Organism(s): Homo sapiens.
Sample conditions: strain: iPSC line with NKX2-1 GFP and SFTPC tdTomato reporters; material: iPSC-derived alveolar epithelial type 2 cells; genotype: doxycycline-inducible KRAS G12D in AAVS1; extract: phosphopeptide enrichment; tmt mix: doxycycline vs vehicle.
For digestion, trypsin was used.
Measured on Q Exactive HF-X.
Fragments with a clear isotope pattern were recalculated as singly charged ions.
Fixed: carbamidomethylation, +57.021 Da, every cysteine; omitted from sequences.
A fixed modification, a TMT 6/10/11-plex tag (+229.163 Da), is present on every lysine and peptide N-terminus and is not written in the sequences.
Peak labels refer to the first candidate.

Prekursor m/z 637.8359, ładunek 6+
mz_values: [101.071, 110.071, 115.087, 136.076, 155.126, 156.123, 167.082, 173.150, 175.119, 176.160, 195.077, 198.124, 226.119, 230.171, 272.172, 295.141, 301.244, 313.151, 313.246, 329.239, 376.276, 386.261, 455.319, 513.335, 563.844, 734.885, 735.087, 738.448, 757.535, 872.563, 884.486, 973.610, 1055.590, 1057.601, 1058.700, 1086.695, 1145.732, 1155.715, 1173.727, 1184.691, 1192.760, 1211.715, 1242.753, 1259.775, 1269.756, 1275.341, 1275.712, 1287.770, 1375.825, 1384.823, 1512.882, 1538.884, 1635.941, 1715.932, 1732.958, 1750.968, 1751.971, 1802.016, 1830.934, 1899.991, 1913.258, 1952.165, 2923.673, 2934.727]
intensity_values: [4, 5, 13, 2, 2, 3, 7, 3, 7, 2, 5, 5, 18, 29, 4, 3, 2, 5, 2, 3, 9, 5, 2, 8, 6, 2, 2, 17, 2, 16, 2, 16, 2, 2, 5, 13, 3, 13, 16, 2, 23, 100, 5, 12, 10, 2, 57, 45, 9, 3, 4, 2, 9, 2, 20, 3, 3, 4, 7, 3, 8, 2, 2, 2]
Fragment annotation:
376.276,y1 +K
513.335,y2 +H
738.448,y4 +PQ
1192.760,y6 +PK
757.535,b3 +AVK
872.563,b4 +D
973.610,b5 +T
1086.695,b6 +L
1173.727,b7 +S
1287.770,b8 +N
1384.823,b9 +P
1512.882,b10 +Q
1375.825,y8-98
1538.884,y9-98
1635.941,y10-98
1899.991,y12-98
1155.715,b7-18
1269.756,b8-18
1058.700,a6
1145.732,a7
1259.775,a8
295.141,PQS-18 internal
313.151,PQS internal
101.071,Q immonium
110.071,H immonium
136.076,Y immonium
230.171,intact tag
Sequence: AVKDTLSNPQSPQPS(+79.97)PYNS(+79.97)PKPQHK
Confidence: 60%
Not ruled out: AVKDTLSNPQS(+79.97)PQPSPYNS(+79.97)PKPQHK (35%)
The peaks do not settle the modification site.
Precursor neutral mass: 3820.972 Da